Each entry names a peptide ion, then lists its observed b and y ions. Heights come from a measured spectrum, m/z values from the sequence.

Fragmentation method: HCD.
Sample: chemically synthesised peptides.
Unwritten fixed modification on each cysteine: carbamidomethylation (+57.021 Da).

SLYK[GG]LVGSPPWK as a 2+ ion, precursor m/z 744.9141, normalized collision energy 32
147.113	8	y1
201.123	13	b2
333.192	6	y2
364.187	6	b3
430.245	13	y3
527.298	100	y4
563.324	11	y9^2+
606.325	11	b4
614.330	15	y5
644.856	24	y10^2+
671.351	59	y6
701.398	2	y11^2+
719.409	12	b5
770.420	63	y7
818.477	9	b6
875.499	2	b7
883.504	75	y8
962.531	8	b8
1125.641	22	y9
1156.636	2	b10
1288.705	14	y10
1342.715	2	b11

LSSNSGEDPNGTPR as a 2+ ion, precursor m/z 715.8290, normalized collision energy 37
175.119	4	y1
201.123	8	b2
272.172	15	y2
373.219	2	y3
430.241	6	y4
544.284	3	y5
641.337	100	y6
756.363	14	y7
885.406	5	y8
942.428	19	y9
1029.460	16	y10
1143.503	5	y11
1230.535	6	y12
1317.567	4	y13

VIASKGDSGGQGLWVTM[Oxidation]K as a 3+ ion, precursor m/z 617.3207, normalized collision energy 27
147.113	3	y1
213.160	31	b2
284.197	3	b3
294.148	5	y2
340.675	5	y5^2+
395.196	18	y3
397.217	2	y6^2+
494.264	19	y4
500.757	4	b11^2+
529.267	16	b12^2+
585.809	1	b13^2+
678.849	6	b14^2+
680.344	41	y5
740.367	3	y14^2+
778.907	3	b16^2+
783.883	10	y15^2+
793.428	7	y6
819.401	100	y16^2+
850.449	22	y7
872.447	4	b10
875.943	12	y17^2+
1000.506	5	b11
1057.527	12	b12
1170.611	5	b13

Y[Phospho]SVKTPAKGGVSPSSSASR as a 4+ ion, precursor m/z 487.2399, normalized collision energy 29
175.119	18	y1
262.151	28	y2
331.069	7	b2
333.188	40	y3
346.172	16	y7^2+
420.220	64	y4
478.236	56	b8^2+
507.252	100	y5
535.258	7	b10^2+
584.792	8	b11^2+
594.284	48	y6
628.308	67	b12^2+
659.280	27	b5
691.337	6	y7
720.350	7	b14^2+
827.370	31	b7
955.465	6	b8

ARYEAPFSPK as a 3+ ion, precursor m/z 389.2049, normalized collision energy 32
147.113	34	y1
228.146	24	b2
244.166	71	y2
260.629	4	b4^2+
288.163	32	y5^2+
331.198	39	y3
391.209	17	b3
478.266	22	y4
520.251	100	b4
575.319	33	y5
591.289	33	b5
646.356	2	y6
835.410	2	b7

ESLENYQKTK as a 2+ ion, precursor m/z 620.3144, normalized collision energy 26
147.113	29	y1
217.082	29	b2
248.160	51	y2
330.166	13	b3
376.255	36	y3
391.214	8	y6^2+
455.735	16	y7^2+
459.209	16	b4
504.314	26	y4
512.277	98	y8^2+
555.793	85	y9^2+
573.251	6	b5
667.377	48	y5
736.315	8	b6
781.420	100	y6
864.373	6	b7
910.463	88	y7
992.468	7	b8
1023.547	32	y8
1093.516	18	b9
1110.579	4	y9

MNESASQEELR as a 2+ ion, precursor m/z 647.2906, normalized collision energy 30
175.119	18	y1
246.091	60	b2
288.203	14	y2
375.133	26	b3
381.193	4	y6^2+
417.246	5	y3
462.165	4	b4
546.288	21	y4
674.347	18	y5
761.379	71	y6
832.416	64	y7
919.448	100	y8
1048.491	66	y9
1162.533	21	y10

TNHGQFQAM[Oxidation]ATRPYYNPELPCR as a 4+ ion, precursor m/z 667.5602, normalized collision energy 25
175.119	7	y1
216.605	13	y3^2+
335.150	4	y2
343.156	6	b6^2+
386.195	67	y6^2+
407.186	15	b7^2+
432.202	74	y3
442.704	13	b8^2+
443.216	7	y7^2+
516.222	13	b9^2+
538.237	17	b5
540.584	7	b14^3+
545.286	44	y4
594.939	9	b15^3+
632.953	20	b16^3+
661.645	26	y16^3+
674.329	17	y5
680.315	17	b12^2+
710.668	6	y17^3+
753.354	4	y18^3+
771.382	67	y6
783.380	9	y12^2+
810.373	33	b14^2+
813.364	13	b7
818.899	26	y13^2+
884.401	11	b8
885.425	6	y7
891.904	56	b15^2+
892.416	56	y14^2+
927.935	26	y15^2+
948.926	100	b16^2+
1061.974	17	b18^2+
1118.516	6	b19^2+

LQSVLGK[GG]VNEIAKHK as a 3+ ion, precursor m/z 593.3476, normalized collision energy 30
147.113	13	y1
242.150	29	b2
284.172	8	y2
329.182	6	b3
412.267	2	y3
483.304	6	y4
590.844	4	y9^2+
596.388	3	y5
619.354	24	y10^2+
675.896	32	y11^2+
725.430	19	y6
768.946	100	y13^2+
832.976	10	y14^2+
839.473	11	y7
938.542	10	y8
1237.701	3	y10

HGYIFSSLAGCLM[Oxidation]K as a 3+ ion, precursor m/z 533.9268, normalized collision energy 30
147.113	21	y1
195.088	5	b2
284.135	3	y4^2+
294.148	14	y2
309.655	11	b5^2+
348.164	10	y6^2+
358.151	19	b3
407.232	11	y3
471.235	71	b4
567.263	14	y4
618.303	31	b5
624.284	96	y5
695.321	100	y6
705.336	14	b6
792.367	48	b7
808.406	17	y7
895.438	9	y8
905.452	11	b8

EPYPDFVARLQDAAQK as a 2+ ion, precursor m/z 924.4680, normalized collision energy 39
147.113	100	y1
227.103	63	b2
275.171	32	y2
346.208	36	y3
417.246	45	y4
487.219	11	b4
532.273	12	y5
729.889	19	y13^2+
1000.553	29	y9
1099.622	26	y10
1246.690	37	y11
1361.717	18	y12
1431.690	16	b12
1458.770	84	y13

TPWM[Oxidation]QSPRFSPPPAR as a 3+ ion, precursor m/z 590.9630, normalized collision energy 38
175.119	100	y1
199.108	25	b2
220.634	5	y4^2+
269.161	5	y5^2+
343.209	10	y3
385.187	8	b3
440.262	22	y4
512.788	35	y9^2+
537.314	43	y5
556.304	43	y10^2+
617.787	5	b10^2+
620.333	83	y11^2+
624.346	15	y6
693.851	73	y12^2+
771.415	25	y7
786.891	58	y13^2+
835.417	8	y14^2+